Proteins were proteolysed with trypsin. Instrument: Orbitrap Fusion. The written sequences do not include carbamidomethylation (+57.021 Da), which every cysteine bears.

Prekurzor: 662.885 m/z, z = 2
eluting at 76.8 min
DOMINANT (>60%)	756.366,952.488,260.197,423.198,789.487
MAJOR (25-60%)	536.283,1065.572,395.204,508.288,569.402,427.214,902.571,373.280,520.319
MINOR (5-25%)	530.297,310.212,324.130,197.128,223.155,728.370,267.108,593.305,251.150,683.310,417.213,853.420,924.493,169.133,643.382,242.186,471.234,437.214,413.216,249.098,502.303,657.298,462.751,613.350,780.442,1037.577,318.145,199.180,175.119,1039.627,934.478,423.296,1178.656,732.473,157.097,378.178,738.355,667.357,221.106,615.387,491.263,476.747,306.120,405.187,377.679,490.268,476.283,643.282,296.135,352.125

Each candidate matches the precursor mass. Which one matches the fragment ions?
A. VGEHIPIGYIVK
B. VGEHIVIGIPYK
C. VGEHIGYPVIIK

Answer C: VGEHIGYPVIIK.

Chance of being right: 99%
Ions assigned:
y2 +IK: 260.197
y3 +I: 373.280
y5 +PV: 569.402
y7 +GY: 789.487
y8 +I: 902.571
y9 +H: 1039.627
y9^2+: 520.319
y11^2+ +GE: 613.350
b2 +VG: 157.097
b4 +EH: 423.198
b5 +I: 536.283
b6 +G: 593.305
b7 +Y: 756.366
b8 +P: 853.420
b8^2+: 427.214
b9 +V: 952.488
b9^2+: 476.747
b10 +I: 1065.572
b11 +I: 1178.656
y2-H2O: 242.186
b4-H2O: 405.187
b7-H2O: 738.355
b9-H2O: 934.478
a4: 395.204
a5: 508.288
a7: 728.370
a9: 924.493
a10: 1037.577
internal PV-CO: 169.133
internal PV: 197.128
internal HI-CO: 223.155
internal EH-H2O: 249.098
internal HI: 251.150
internal EH: 267.108
internal GEH-H2O: 306.120
internal PVI: 310.212
internal GYP: 318.145
internal GEH: 324.130
internal GYPV: 417.213
internal PVII: 423.296
internal GEHI: 437.214
internal HIGY: 471.234